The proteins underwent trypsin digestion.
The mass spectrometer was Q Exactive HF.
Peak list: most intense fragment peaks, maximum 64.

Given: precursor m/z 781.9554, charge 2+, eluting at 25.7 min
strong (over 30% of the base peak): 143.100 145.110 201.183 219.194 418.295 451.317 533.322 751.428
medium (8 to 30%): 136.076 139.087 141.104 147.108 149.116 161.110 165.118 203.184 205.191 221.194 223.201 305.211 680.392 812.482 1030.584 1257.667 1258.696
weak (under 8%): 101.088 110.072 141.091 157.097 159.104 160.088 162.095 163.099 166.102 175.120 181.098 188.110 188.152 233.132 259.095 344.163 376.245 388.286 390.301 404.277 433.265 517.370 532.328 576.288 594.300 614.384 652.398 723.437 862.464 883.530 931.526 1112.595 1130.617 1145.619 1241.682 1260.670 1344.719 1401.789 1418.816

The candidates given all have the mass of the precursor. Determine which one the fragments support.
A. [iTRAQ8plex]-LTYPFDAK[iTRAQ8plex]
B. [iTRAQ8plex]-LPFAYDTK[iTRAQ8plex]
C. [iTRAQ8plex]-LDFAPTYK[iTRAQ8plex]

C. For the b and y ions, the match counts are 4 for A, 4 for B and 11 for C.

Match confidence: 0.99
Peaks accounted for:
451.317,y1 +K[iTRAQ8plex]
614.384,y2 +Y
812.482,y4 +PT
883.530,y5 +A
1030.584,y6 +F
1145.619,y7 +D
418.295,b1 +[iTRAQ8plex]-L
533.322,b2 +D
680.392,b3 +F
751.428,b4 +A
1112.595,b7 +PTY
433.265,y5-H2O++
931.526,b6-H2O
390.301,a1
652.398,a3
723.437,a4
136.076,immonium Y
305.211,whole tag